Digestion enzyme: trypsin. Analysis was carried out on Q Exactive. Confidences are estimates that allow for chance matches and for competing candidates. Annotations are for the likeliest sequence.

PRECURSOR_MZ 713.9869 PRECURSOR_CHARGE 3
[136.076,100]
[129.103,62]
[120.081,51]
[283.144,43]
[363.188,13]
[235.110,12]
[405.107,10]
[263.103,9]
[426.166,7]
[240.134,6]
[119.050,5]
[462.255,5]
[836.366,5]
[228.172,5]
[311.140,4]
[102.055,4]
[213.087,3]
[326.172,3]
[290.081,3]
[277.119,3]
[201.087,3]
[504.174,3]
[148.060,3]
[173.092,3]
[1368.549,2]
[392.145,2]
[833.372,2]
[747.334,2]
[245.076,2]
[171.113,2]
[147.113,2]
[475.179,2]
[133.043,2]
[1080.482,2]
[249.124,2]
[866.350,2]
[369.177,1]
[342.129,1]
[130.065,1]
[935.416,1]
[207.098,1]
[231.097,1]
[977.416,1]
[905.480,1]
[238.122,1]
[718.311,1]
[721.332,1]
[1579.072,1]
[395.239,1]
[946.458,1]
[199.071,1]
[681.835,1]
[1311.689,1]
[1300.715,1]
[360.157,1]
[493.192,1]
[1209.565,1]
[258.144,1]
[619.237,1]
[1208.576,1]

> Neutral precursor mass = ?
Multiplying (m/z − 1.00728) by 3 gives a neutral mass of 2138.939 Da.

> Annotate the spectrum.
y1 148.060, y3 363.188, y4 462.255, y7 866.350, y9 1080.482, y10 1208.576, b2 311.140, b3 426.166, y3-H2O++ 173.092, a2 283.144, ET-H2O internal 213.087, VK internal 228.172, ET internal 231.097, EK-H2O internal 240.134, ED internal 245.076, FE-CO internal 249.124, EK internal 258.144, FD internal 263.103, FE internal 277.119, C(+57.02)E internal 290.081, DFE internal 392.145, C(+57.02)ED internal 405.107, DFET internal 493.192, C(+57.02)EDV internal 504.174, imm. E 102.055, imm. F 120.081, imm. C(cam) 133.043, imm. Y 136.076

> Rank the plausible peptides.
YFDFETEKTIC(+57.02)EDVKSE
Assignment confidence: secure, 99%

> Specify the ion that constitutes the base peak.
m/z: 136.076 | Ion: imm. Y | Description: the immonium ion of tyrosine